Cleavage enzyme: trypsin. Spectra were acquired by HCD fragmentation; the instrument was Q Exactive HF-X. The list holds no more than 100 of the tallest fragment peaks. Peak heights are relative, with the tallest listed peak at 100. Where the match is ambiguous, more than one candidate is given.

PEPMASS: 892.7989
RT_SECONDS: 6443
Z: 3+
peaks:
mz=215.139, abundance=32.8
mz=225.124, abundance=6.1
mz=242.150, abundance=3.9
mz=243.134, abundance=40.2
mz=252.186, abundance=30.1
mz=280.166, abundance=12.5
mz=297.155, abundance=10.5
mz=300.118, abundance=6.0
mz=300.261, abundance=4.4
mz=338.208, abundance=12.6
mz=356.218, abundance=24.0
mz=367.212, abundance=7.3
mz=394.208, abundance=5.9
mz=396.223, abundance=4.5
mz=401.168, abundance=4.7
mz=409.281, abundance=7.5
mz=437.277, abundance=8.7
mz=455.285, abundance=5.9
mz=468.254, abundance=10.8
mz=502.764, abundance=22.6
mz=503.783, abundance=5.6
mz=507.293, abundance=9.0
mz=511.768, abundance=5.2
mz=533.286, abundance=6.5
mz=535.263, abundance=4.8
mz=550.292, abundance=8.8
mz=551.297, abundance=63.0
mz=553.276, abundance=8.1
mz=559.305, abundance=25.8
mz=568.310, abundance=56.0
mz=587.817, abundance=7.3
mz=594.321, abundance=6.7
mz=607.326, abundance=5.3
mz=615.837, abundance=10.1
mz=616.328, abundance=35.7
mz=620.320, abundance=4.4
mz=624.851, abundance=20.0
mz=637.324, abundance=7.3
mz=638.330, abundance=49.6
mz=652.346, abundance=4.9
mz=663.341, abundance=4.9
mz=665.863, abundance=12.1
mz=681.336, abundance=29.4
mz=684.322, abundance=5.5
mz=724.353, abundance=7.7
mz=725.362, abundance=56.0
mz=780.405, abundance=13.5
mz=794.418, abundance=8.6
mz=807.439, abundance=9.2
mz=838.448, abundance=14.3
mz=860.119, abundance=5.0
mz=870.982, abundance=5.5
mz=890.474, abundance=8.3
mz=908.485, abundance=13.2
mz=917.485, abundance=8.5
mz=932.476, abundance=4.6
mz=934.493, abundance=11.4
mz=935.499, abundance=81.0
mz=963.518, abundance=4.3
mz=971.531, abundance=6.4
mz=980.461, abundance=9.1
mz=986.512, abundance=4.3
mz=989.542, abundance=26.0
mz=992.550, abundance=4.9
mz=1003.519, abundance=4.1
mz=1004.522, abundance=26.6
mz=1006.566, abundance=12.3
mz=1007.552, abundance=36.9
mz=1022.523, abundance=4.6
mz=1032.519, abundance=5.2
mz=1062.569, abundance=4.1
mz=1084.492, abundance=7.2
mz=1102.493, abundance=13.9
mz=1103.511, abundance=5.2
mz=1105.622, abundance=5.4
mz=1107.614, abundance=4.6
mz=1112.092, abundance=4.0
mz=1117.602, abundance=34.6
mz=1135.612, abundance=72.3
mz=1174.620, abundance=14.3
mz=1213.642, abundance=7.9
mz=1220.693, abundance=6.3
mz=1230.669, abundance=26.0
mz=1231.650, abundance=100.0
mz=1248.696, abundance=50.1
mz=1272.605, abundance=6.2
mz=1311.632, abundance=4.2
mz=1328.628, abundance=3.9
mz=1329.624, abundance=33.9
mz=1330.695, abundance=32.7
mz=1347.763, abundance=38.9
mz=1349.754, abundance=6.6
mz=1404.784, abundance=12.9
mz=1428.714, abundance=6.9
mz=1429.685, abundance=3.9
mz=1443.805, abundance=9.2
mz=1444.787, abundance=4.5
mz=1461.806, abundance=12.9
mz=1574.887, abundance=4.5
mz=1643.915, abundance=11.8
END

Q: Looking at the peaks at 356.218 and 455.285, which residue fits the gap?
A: The gap comes to 99.067. The residue that fits is valine (V), residue mass 99.068.

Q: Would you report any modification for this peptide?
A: Yes. What should be reported: phosphorylation on S16 and a SILAC label on K25.

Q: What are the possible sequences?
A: ELLVSQHTVQLVGGLS[Phospho]PLSSPSDTK[Label:2H(4)], high

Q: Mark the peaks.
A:
- 252.19: y2
- 367.21: y3
- 551.30: y5
- 638.33: y6
- 725.36: y7
- 838.45: y8
- 935.50: y9
- 468.25: y9++
- 1102.49: y10
- 1272.61: y12
- 1329.62: y13
- 243.13: b2
- 356.22: b3
- 455.29: b4
- 807.44: b7
- 908.49: b8
- 1007.55: b9
- 1135.61: b10
- 568.31: b10++
- 1248.70: b11
- 624.85: b11++
- 1347.76: b12
- 1404.78: b13
- 1461.81: b14
- 1574.89: b15
- 533.29: y5-H2O
- 620.32: y6-H2O
- 917.49: y9-H2O
- 1004.52: y10-H3PO4
- 1084.49: y10-H2O
- 502.76: y10-H3PO4++
- 1174.62: y12-H3PO4
- 587.82: y12-H3PO4++
- 1062.57: y21-H3PO4++
- 225.12: b2-H2O
- 338.21: b3-H2O
- 437.28: b4-H2O
- 890.47: b8-H2O
- 989.54: b9-H2O
- 1117.60: b10-H2O
- 559.31: b10-H2O++
- 1443.81: b14-H2O
- 1444.79: b14-NH3
- 1643.92: b16-H3PO4
- 870.98: b17-H3PO4++
- 215.14: a2
- 1107.61: a10
- 1220.69: a11
- 242.15: internal QL
- 300.12: internal PSD
- 401.17: internal PSDT